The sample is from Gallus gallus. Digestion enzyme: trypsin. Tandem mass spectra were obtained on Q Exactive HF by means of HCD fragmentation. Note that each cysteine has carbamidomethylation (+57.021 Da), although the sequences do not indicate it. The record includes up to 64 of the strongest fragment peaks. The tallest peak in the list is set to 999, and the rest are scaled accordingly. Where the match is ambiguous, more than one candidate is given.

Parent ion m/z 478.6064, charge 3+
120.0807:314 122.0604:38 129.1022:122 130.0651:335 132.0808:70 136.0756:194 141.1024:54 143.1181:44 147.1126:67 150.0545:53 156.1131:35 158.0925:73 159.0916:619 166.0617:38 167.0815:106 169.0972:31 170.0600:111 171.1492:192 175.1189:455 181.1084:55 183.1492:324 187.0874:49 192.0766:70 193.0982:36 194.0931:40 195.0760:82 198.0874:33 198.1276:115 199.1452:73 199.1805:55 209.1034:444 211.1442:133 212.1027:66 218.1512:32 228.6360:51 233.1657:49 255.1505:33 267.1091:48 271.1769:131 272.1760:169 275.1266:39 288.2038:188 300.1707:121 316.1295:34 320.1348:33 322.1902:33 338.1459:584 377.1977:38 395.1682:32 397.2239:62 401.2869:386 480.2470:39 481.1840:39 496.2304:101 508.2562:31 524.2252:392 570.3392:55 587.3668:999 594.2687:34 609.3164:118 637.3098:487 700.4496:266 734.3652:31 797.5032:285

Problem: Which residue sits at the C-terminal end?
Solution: Arginine (R).

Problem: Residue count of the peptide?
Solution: It contains 11 residues.

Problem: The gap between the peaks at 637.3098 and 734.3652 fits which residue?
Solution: Subtraction gives 97.0554, which matches the residue mass of proline (P) (97.0528).

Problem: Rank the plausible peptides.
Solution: AHEWIPLWILR
How sure: 99%

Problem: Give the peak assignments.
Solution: y_1 at 175.1189, y_2 at 288.2038, y_3 at 401.2869, y_4 at 587.3668, y_5 at 700.4496, y_6 at 797.5032, b_2 at 209.1034, b_3 at 338.1459, b_4 at 524.2252, b_5 at 637.3098, b_6 at 734.3652, y_1-NH3 at 158.0925, y_2-NH3 at 271.1769, y_4-NH3 at 570.3392, b_3-H2O at 320.1348, b_8-H2O++ at 508.2562, a_2 at 181.1084, a_4 at 496.2304, a_5 at 609.3164, int. IP-CO at 183.1492, int. IP at 211.1442, int. HE at 267.1091, int. WI-CO at 272.1760, int. WI at 300.1707, int. EW at 316.1295, int. WIP at 397.2239, W immonium at 159.0916

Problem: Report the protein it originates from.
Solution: Glutamate--cysteine ligase regulatory subunit (RCJMB04_8g18, Q5ZL03), residues 236 to 246; it is shared, with other genes numbering 1.